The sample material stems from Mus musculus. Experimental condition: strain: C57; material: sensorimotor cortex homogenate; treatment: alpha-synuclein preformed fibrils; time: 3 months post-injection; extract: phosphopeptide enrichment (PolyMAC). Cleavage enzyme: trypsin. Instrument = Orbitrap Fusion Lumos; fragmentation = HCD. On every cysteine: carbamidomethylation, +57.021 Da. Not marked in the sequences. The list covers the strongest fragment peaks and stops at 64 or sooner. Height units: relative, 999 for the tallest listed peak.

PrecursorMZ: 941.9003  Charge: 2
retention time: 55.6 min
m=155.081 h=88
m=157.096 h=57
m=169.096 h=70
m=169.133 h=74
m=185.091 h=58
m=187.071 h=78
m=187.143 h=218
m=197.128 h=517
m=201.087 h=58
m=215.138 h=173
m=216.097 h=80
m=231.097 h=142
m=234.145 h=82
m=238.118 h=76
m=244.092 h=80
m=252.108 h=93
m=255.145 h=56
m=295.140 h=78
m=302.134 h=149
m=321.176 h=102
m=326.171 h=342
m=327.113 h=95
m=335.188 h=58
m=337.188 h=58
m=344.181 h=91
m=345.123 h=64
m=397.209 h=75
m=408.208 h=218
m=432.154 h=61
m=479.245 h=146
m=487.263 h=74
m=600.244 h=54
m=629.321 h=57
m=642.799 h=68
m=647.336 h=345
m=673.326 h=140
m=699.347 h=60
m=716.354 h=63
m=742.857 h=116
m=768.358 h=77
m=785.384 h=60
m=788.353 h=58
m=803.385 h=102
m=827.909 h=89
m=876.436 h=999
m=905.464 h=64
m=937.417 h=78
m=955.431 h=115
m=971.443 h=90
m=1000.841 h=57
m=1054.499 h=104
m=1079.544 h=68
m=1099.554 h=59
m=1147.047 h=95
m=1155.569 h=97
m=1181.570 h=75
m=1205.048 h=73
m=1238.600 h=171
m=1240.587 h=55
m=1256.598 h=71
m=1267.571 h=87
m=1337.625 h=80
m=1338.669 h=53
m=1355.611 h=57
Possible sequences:
1. HNS[Phospho]VECLDGLDDISTK	50%
2. another sequence or form	50%
Annotation:
- b2, 252.108
- y3, 335.188